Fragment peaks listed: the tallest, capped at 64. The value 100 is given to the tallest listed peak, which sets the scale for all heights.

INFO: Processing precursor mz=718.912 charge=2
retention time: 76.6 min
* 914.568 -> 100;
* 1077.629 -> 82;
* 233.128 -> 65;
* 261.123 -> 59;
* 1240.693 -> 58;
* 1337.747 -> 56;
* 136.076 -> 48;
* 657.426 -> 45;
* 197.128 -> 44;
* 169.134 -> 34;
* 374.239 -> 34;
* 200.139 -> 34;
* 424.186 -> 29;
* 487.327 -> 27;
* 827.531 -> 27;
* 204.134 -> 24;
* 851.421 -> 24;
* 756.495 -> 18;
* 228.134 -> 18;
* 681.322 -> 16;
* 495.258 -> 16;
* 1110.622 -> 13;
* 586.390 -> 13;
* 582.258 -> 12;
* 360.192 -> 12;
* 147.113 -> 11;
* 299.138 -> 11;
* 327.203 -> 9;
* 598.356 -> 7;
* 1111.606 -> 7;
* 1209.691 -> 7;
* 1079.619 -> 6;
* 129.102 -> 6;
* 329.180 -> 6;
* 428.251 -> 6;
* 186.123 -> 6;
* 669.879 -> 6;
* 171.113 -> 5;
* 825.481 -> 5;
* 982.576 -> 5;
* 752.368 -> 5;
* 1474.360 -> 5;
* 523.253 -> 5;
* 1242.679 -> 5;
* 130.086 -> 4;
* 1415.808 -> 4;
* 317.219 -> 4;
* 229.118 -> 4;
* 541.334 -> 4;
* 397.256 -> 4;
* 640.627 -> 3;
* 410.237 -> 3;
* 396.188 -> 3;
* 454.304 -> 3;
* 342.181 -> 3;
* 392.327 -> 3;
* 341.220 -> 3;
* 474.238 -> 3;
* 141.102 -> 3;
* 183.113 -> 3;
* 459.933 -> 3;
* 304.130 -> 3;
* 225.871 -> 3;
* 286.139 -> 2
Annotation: 147.113 y1+ +K, 204.134 y2+ +G, 317.219 y3+ +L, 374.239 y4+ +G, 487.327 y5+ +I, 586.390 y6+ +V, 657.426 y7+ +A, 756.495 y8+ +V, 827.531 y9+ +A, 914.568 y10+ +S, 1077.629 y11+ +Y, 1240.693 y12+ +Y, 1337.747 y13+ +P, 197.128 b2+ +VP, 360.192 b3+ +Y, 523.253 b4+ +Y, 681.322 b6+ +SA, 851.421 b8+ +VA, 129.102 y1-H2O+, 130.086 y1-NH3+, 186.123 y2-H2O+, 342.181 b3-H2O+, 169.134 a2+, 495.258 a4+, 171.113 internal AV, 228.134 internal GLG, 233.128 internal PY-CO, 261.123 internal PY, 329.180 internal SAVA, 341.220 internal AVAV, 424.186 internal PYY, 582.258 internal PYYSA, 136.076 imm(Y)
Match: VPYYSAVAVIGLGK, probability 99%
Modified residues: none
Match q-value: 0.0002
From protein: Cytosol aminopeptidase (S-Lap2, Q9VSM7)
Location: 113-126
Taxon: Drosophila melanogaster

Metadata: Biological source: Drosophila melanogaster. The sample: strain: w1118; material: sperm from seminal vesicles; time: 7 days old; medium: cornmeal medium. The protein sample was treated with trypsin for digestion. MS/MS acquired on Q Exactive.